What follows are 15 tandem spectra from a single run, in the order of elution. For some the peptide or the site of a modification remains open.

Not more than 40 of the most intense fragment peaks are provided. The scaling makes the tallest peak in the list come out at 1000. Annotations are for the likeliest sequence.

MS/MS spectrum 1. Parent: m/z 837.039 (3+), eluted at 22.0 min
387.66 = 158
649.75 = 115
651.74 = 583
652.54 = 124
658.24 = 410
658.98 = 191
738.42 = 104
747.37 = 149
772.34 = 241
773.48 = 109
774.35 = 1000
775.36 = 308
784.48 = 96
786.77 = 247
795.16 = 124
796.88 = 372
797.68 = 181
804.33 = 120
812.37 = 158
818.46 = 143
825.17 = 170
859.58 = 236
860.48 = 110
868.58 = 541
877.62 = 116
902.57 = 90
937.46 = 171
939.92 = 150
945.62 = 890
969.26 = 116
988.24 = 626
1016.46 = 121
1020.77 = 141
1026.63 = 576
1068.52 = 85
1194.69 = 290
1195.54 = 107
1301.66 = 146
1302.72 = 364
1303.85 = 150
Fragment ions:
y7(2+)	387.66
y13(2+)	658.24
b17-H2O(2+)	738.42
b17(2+)	747.37
y7	774.35
y7 M+1	775.36
y16(2+)	786.77
b18(2+)	804.33
b20-H2O(2+)	859.58
b20(2+)	868.58
y9	902.57
b11	937.46
y10	1016.46
b14	1194.69
b14 M+1	1195.54
Candidates:
1) GDAGPAGPKGEP(ox)GSP(ox)GENGAP(ox)GQM(ox)GPR, very low, 25%
2) GDAGPAGPKGEP(ox)GSP(ox)GENGAP(ox)GQMGP(ox)R, very low, 10%
Precursor neutral mass: 2508.095 Da

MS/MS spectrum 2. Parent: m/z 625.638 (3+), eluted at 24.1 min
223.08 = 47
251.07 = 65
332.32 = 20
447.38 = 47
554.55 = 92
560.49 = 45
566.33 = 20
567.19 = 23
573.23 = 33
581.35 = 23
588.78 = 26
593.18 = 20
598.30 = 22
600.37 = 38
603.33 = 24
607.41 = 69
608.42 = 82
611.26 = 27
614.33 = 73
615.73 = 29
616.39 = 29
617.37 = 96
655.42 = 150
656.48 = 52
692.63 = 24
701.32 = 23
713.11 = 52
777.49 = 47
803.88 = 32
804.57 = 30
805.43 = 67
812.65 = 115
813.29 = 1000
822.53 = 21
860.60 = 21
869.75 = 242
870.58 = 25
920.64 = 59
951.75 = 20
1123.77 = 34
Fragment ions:
a2	223.08
b2	251.07
y8(2+)	554.55
b5	566.33
y5	603.33
y10(2+)	655.42
b11(2+)	701.32
y11(2+)	713.11
y12(2+)	777.49
y13(2+)	813.29
y14(2+)	869.75
Candidates:
1) HIAEDSDRK(cam)YEEVAR, low, 40%
2) HIAEDSDRKYE(cam)EVAR, very low, 25%
Precursor neutral mass: 1873.892 Da

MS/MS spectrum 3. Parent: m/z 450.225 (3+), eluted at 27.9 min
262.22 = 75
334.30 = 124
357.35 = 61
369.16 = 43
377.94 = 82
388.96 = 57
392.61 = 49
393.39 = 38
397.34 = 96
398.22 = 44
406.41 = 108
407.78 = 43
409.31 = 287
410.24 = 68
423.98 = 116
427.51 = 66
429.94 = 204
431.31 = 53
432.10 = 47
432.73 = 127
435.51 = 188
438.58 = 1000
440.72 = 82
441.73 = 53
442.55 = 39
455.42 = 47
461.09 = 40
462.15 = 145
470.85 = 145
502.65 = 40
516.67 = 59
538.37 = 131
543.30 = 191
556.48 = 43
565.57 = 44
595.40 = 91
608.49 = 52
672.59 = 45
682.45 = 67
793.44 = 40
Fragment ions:
y2	262.22
b6(2+)	334.30
b7(2+)	377.94
y7(2+) or b8-H2O(2+)	397.34
b8(2+)	406.41
y3	409.31
y3 M+1	410.24
b4	455.42
b9(2+)	470.85
y4	538.37
b5	556.48
y5	595.40
y6	682.45
Candidates:
1) GRLQTE(-h2o)SGEFSR, moderate, 80%
2) GRLQT(-h2o)ESGEFSR, very low, 5%
Precursor neutral mass: 1347.653 Da

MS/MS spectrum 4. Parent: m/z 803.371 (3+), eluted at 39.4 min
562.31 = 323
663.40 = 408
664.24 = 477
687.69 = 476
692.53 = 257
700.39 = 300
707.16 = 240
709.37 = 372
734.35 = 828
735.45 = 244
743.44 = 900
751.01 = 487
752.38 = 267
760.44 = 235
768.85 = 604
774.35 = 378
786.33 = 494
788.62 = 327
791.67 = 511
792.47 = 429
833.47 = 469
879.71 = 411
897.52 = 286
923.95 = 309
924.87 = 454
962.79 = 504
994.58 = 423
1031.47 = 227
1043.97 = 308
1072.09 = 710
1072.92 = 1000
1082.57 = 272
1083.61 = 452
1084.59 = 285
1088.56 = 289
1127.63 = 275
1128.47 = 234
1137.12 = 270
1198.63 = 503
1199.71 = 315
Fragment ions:
y5	562.31
b12(2+)	663.40
y12(2+)	692.53
b13(2+)	707.16
b7	709.37
y7	734.35
y7 M+1	735.45
b14(2+)	788.62
y8	833.47
b9	897.52
b17(2+)	923.95
y19(2+)	1043.97
y20(2+)	1072.09
y10	1083.61
y10 M+1	1084.59
y11	1198.63
y11 M+1	1199.71
Candidates:
1) HQGVMVGMGQK(cam)DSYVGDEAQSK, very low, 25%
2) HQGVM(cam)VGMGQKDSYVGDEAQSK, very low, 20%
3) (cam)-HQGVMVGMGQKDSYVGDEAQSK, very low, 10%
4) HQGVMVGM(cam)GQKDSYVGDEAQSK, very low, 5%
Precursor neutral mass: 2407.091 Da

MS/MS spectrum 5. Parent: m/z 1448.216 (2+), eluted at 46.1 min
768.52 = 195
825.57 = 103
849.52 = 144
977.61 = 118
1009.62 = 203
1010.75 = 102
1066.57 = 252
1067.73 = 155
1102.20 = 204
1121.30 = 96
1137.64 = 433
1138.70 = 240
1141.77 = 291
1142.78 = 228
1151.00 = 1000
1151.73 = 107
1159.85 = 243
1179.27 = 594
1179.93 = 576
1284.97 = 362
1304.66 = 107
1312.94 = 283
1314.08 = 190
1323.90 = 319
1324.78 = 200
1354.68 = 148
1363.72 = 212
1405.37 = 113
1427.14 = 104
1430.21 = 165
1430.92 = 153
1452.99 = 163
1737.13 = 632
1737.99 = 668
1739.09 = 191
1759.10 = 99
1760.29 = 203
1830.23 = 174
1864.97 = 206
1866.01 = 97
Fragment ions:
y8	768.52
y9	825.57
y11	1009.62
y11 M+1	1010.75
y12	1066.57
y12 M+1	1067.73
y25(2+)	1102.20
y13	1137.64
y13 M+1	1138.70
b14-H2O	1141.77
b14-H2O M+1	1142.78
y26(2+)	1151.00
b14	1159.85
y27(2+)	1179.27
y30(2+)	1312.94
y15	1323.90
y15 M+1	1324.78
y19	1737.13
y19 M+1	1737.99
b20	1759.10
b21	1830.23
y21	1864.97
y21 M+1	1866.01
Candidates:
1) GLTGPIGPP(ox)GPAGAP(ox)GDKGEAGPSGPP(ox)GPTGAR, very low, 30%
Precursor neutral mass: 2894.417 Da

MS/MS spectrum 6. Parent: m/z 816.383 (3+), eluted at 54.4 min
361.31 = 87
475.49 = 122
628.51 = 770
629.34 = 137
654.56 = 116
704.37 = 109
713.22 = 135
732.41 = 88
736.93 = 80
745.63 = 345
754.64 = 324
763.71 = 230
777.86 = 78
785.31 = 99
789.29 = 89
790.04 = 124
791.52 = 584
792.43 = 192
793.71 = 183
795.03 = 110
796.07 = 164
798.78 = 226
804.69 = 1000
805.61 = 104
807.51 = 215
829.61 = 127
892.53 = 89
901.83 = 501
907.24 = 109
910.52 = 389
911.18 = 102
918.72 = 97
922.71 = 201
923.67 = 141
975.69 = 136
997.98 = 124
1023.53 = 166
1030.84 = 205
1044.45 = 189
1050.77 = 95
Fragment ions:
y3	361.31
y6	628.51
y6 M+1	629.34
b13(2+)	713.22
y14(2+)	736.93
b14-H2O(2+)	754.64
b14(2+)	763.71
y7	791.52
y7 M+1	792.43
b16-H2O(2+)	901.83
b16(2+)	910.52
y8	922.71
y8 M+1	923.67
b8	975.69
y9	1023.53
b19(2+)	1044.45
Candidates:
1) (cam)-KDLYANNVM(ox)SGGTTMYPGIADR, very low, 15%
2) K(cam)DLYANNVM(ox)SGGTTMYPGIADR, very low, 10%
3) KD(cam)LYANNVM(ox)SGGTTMYPGIADR, very low, 5%
Precursor neutral mass: 2446.127 Da

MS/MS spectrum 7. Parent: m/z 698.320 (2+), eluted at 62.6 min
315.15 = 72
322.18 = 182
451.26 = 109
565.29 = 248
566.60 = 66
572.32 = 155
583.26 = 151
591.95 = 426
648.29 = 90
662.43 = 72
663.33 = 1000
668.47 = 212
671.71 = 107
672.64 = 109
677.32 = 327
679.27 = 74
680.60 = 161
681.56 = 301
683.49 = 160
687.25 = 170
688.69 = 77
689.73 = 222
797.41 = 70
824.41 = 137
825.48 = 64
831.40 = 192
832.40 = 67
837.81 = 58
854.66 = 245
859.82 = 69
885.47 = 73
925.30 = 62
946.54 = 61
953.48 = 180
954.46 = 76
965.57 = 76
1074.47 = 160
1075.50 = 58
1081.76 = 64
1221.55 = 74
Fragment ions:
b3	315.15
y2	322.18
y3	451.26
y4	565.29
b5	572.32
y9(2+)	591.95
y10(2+)	648.29
y5-NH3	679.27
y6	824.41
y6 M+1	825.48
b7	831.40
b7 M+1	832.40
y7	953.48
y7 M+1	954.46
b9	1074.47
b9 M+1	1075.50
b10	1221.55
Candidates:
1) (carb)-GITQEQMNEFR, high, 90%
Formula: C57H90N18O21S | Intensity explained: 38% | Precursor neutral mass: 1394.625 Da

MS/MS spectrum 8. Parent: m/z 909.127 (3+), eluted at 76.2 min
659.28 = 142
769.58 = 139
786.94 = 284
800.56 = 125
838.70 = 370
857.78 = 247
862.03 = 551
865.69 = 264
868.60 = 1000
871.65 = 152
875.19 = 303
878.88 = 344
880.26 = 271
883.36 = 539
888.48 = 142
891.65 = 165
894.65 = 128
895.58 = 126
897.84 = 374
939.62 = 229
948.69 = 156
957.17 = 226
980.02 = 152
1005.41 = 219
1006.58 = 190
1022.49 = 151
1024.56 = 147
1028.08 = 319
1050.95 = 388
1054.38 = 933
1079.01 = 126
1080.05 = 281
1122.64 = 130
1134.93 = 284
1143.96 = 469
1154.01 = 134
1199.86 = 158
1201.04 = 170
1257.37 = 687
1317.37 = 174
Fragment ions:
y6	769.58
y15(2+)	880.26
y8	939.62
y16(2+)	948.69
y17(2+)	1022.49
y18(2+)	1079.01
y20(2+)	1199.86
Candidates:
1) NVNIQNFHTSW(diox)KDGLGLC(cam)ALIHR, very low, 35%
Precursor neutral mass: 2724.359 Da

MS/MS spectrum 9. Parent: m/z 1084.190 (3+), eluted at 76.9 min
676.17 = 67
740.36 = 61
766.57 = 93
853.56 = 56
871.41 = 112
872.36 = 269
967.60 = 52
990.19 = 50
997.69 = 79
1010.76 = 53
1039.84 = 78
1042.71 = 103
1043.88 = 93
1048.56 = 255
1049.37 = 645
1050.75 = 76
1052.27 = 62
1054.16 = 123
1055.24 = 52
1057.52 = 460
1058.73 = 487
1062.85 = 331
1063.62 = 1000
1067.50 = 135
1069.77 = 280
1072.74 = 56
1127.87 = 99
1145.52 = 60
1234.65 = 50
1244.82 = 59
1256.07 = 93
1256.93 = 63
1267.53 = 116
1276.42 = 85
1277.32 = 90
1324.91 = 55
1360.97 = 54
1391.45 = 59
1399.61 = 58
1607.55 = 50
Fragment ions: -
Candidates: no reliable match
Precursor neutral mass: 3249.548 Da

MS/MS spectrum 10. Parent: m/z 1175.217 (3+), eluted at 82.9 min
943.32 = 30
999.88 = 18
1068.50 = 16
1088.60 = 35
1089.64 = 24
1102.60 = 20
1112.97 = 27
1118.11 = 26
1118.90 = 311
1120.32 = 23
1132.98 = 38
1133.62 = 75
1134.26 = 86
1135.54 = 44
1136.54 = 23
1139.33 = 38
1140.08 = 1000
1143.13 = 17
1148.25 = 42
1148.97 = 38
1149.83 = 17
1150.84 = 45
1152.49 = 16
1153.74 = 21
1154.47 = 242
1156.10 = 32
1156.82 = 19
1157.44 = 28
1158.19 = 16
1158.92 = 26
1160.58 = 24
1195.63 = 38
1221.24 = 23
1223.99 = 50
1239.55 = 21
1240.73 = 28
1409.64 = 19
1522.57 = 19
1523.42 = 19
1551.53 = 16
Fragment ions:
b20-H2O(2+)	1134.26
b9	1195.63
y10	1239.55
Candidates:
1) FRC(cam)P(ox)ETLFQPSFIGMESAGIHETTYNSIM(ox)K, very low, 20%
2) FRC(cam)P(ox)ETLFQPSFIGM(ox)ESAGIHETTYNSIMK, very low, 5%
Precursor neutral mass: 3522.629 Da

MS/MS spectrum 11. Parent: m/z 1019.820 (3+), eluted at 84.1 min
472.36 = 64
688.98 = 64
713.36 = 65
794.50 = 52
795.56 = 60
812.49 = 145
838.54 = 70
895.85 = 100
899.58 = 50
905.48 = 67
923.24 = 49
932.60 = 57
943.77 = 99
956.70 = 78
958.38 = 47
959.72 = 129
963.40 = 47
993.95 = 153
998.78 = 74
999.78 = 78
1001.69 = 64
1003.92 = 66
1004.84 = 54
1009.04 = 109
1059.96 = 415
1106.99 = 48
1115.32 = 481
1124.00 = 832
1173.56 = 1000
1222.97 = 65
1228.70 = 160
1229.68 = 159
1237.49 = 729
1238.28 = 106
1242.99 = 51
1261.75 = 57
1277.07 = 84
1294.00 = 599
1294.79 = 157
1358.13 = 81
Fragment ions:
y11(2+)	688.98
b7-NH3	794.50
y14(2+)	838.54
y15(2+)	895.85
y7	932.60
y24(3+)	943.77
y16(2+)	959.72
y18(2+)	1059.96
y19(2+)	1124.00
y20(2+)	1173.56
y21-H2O(2+)	1228.70
y21(2+)	1237.49
y10	1261.75
y22(2+)	1294.00
y23(2+)	1358.13
Candidates:
1) NDLQLQVQAEQDN(deam)LADAEERC(cam)DQLIK, moderate, 65%
2) NDLQLQVQAEQDNLADAEERC(cam)DQ(deam)LIK, very low, 10%
3) NDLQLQVQAEQ(deam)DNLADAEERC(cam)DQLIK, very low, 5%
Precursor neutral mass: 3056.438 Da

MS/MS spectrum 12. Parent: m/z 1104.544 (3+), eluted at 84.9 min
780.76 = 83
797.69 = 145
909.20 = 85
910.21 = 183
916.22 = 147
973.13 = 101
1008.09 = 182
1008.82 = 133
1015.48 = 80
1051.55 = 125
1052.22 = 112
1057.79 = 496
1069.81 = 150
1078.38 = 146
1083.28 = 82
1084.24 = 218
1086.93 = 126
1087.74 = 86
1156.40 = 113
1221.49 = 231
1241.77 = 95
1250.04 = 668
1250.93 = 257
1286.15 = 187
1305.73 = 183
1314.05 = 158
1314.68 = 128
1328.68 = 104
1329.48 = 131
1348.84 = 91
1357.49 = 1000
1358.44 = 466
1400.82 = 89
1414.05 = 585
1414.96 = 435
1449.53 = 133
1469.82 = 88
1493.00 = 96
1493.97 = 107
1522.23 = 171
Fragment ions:
y16(2+)	916.22
y18(2+)	1008.09
y19(2+)	1057.79
y22(2+)	1221.49
y23(2+)	1250.04
b25(2+)	1305.73
y24(2+)	1314.05
y25(2+)	1357.49
y26(2+)	1414.05
Candidates:
1) AAQSQLSQGDLVVAIDGVNTDTMTH(cam)LEAQNK, very low, 10%
2) AAQSQLSQGDLVVAIDGVNTDTM(cam)THLEAQNK, very low, 10%
3) AAQSQLSQGDLVVAIDGVNTD(cam)TMTHLEAQNK, very low, 5%
4) AAQSQLSQGDLVVAID(cam)GVNTDTMTHLEAQNK, very low, 5%
Precursor neutral mass: 3310.610 Da

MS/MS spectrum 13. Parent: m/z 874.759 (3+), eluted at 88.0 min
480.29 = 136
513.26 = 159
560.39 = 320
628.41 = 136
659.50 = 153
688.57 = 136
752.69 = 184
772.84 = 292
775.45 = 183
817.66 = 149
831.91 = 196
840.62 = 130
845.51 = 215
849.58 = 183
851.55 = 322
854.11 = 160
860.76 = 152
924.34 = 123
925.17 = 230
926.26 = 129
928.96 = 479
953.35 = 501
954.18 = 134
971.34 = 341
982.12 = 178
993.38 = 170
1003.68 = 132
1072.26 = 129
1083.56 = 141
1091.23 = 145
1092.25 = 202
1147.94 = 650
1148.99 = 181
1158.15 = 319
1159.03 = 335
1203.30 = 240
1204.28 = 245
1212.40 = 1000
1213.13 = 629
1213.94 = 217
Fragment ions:
y4	480.29
b11-H2O(2+)	688.57
b6	775.45
y13(2+)	817.66
y20(3+)	851.55
y15(2+)	924.34
y16(2+)	982.12
b17(2+)	1072.26
y9-NH3	1083.56
y17(2+)	1091.23
y18(2+)	1147.94
y19-H2O(2+)	1203.30
y19(2+)	1212.40
Candidates:
1) AKELW(diox)DTLYQLETDKFEFGEK, low, 40%
Precursor neutral mass: 2621.255 Da

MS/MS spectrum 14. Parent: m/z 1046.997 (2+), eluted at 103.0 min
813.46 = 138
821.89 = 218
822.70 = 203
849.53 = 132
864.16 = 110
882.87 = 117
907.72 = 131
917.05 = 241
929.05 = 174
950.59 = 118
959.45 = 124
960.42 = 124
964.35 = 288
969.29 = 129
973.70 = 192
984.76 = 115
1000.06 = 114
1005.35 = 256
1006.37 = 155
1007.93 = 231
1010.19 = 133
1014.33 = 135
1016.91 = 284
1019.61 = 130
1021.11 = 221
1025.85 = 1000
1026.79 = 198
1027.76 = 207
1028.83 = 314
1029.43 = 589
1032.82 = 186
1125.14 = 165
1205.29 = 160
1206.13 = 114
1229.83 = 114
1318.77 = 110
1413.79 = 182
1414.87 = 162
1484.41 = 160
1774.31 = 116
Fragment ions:
b8-H2O	959.45
y11 or b10	1229.83
b12	1413.79
b12 M+1	1414.87
Candidates:
1) (carb)-YKAISEELDHALNDMTSI, very low, 25%
2) YK(carb)AISEELDHALNDMTSI, very low, 15%
Precursor neutral mass: 2091.979 Da

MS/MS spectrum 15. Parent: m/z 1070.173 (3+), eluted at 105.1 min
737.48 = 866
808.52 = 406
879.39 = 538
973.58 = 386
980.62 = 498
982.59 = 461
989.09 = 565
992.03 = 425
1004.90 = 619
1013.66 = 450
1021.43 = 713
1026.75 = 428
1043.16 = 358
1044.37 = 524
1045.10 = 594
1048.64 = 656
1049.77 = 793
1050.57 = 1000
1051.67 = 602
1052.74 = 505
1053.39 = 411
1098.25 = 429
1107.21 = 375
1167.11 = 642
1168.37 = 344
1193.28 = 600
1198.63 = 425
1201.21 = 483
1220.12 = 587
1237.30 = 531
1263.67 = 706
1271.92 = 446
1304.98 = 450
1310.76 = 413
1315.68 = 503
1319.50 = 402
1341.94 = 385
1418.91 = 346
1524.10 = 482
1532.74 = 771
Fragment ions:
y7	737.48
y8	808.52
y9	879.39
y18(2+)	973.58
y10	980.62
y12	1198.63
b20(2+)	1201.21
y22(2+)	1220.12
b10	1263.67
Candidates:
1) DIKEK(carb)LC(cam)YVALDFENEM(ox)ATAASSSSLEK, very low, 20%
2) DIK(carb)EKLC(cam)YVALDFENEM(ox)ATAASSSSLEK, very low, 15%
Precursor neutral mass: 3207.497 Da

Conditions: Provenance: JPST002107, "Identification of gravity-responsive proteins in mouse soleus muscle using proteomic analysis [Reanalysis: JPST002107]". Material from Mus musculus was analysed. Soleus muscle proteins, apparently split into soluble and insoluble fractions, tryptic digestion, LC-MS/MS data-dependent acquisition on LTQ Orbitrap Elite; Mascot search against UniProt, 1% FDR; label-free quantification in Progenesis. The digesting enzyme was trypsin. The mass spectrometer was LTQ Orbitrap Elite. Fragment masses are of low resolution, good to about 0.5 m/z.